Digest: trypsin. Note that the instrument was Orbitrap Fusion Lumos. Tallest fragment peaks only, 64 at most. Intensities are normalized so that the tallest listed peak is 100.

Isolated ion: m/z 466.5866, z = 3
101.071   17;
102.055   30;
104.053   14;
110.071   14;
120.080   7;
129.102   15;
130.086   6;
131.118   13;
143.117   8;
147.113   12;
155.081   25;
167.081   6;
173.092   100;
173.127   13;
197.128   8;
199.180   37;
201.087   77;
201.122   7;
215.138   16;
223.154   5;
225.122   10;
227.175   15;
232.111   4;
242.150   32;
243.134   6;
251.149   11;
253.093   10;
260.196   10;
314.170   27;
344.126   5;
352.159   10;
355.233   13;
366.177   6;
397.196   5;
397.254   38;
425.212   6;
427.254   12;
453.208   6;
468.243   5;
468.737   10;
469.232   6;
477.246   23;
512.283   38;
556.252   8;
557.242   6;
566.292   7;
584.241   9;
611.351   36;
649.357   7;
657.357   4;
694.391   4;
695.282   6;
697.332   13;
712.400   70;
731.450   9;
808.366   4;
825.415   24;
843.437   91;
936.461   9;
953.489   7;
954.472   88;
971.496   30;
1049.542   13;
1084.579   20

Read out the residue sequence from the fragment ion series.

Charge 3+ and m/z 466.5866 put the neutral mass of the precursor at 1396.738 Da.

Starting from water plus a proton (19.018), the y series reads from the C-terminus:
y1 147.113: +128.095 = K
y2 260.196: +113.083 = L/I
y3 397.254: +137.058 = H
y4 512.283: +115.029 = D
y5 611.351: +99.068 = V
y6 712.400: +101.049 = T
y7 843.437: +131.037 = M
y8 971.496: +128.059 = Q
y9 1084.579: +113.083 = L/I
From the final y ion to the full peptide (MH+): 313.17 = a stretch that the mass alone does not identify

The b ions, taken from the N-terminus, build up from a proton (1.007):
b2 201.087: +200.080 = a gap consistent with A + E
b3 314.170: +113.083 = L/I
b4 427.254: +113.084 = L/I

These steps get as far as (200.080 Da)LLQMTVDHLK, leaving the gaps open. Any L could be I.

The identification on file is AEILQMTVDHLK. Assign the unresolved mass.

- AE: calculated 200.080, observed 200.080
Peptide mass: 1396.738 Da (calculated).

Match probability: 99%
Marked peaks: 147.113 (y1), 260.196 (y2), 397.254 (y3), 512.283 (y4), 611.351 (y5), 712.400 (y6), 843.437 (y7), 971.496 (y8), 1084.579 (y9), 201.087 (b2), 314.170 (b3), 427.254 (b4), 129.102 (y1-H2O), 130.086 (y1-NH3), 694.391 (y6-H2O), 953.489 (y8-H2O), 954.472 (y8-NH3), 477.246 (y8-H2O²⁺), 173.092 (a2), 173.127 (internal TV-CO), 199.180 (internal IL-CO), 201.122 (internal TV), 215.138 (internal EI-CO), 223.154 (internal HL-CO), 225.122 (internal EI-H2O), 227.175 (internal IL), 242.150 (internal LQ), 243.134 (internal EI), 251.149 (internal HL), 253.093 (internal DH), 352.159 (internal VDH), 355.233 (internal ILQ), 366.177 (internal DHL), 453.208 (internal TVDH), 101.071 (immonium Q), 102.055 (immonium E), 104.053 (immonium M), 110.071 (immonium H)